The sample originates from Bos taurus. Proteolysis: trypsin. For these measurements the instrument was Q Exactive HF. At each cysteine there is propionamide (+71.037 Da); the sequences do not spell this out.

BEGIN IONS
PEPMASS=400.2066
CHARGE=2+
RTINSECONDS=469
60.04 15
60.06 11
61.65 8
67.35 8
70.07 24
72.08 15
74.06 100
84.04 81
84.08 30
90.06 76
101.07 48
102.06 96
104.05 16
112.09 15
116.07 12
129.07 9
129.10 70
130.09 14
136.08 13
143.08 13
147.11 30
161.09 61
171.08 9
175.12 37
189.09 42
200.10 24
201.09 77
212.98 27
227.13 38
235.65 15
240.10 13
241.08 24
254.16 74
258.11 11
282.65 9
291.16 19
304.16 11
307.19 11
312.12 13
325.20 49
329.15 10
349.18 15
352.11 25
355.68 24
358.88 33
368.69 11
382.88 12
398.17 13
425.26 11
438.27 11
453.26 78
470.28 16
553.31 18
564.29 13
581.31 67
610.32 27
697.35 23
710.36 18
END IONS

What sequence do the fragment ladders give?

Precursor neutral mass is 798.399 Da (m/z 400.2066, charge state 2+).

Stepping through the b ions from the N-terminus, beginning from a proton (1.007):
b2 254.16: +253.15 = tentatively P + R, order unknown
b3 325.20: +71.04 = A
b4 453.26: +128.06 = Q
b5 581.31: +128.05 = Q
b6 710.36: +129.05 = E
From the final b ion to the full peptide (MH+, water subtracted): 71.04 = A

That gives <gap 253.15>AQQEA; these steps do not settle the rest.

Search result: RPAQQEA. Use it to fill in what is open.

RP weighs 253.154, for the gap of 253.15.
Whole peptide: calculated 798.398 Da, measured 798.399.

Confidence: 90%
Peak annotations:
m/z 70.07: Imm-P
m/z 84.04: Imm-E-H2O
m/z 90.06: y(1)
m/z 101.07: Imm-Q
m/z 102.06: Imm-E
m/z 112.09: Imm-R-NH3
m/z 201.09: y(2)-H2O
m/z 227.13: b(4)++
m/z 254.16: b(2)
m/z 282.65: b(5)-NH3++
m/z 291.16: b(5)++
m/z 307.19: b(3)-H2O
m/z 325.20: b(3)
m/z 329.15: y(3)-H2O
m/z 355.68: b(6)++
m/z 425.26: a(4)
m/z 453.26: b(4)
m/z 564.29: b(5)-NH3
m/z 581.31: b(5)
m/z 710.36: b(6)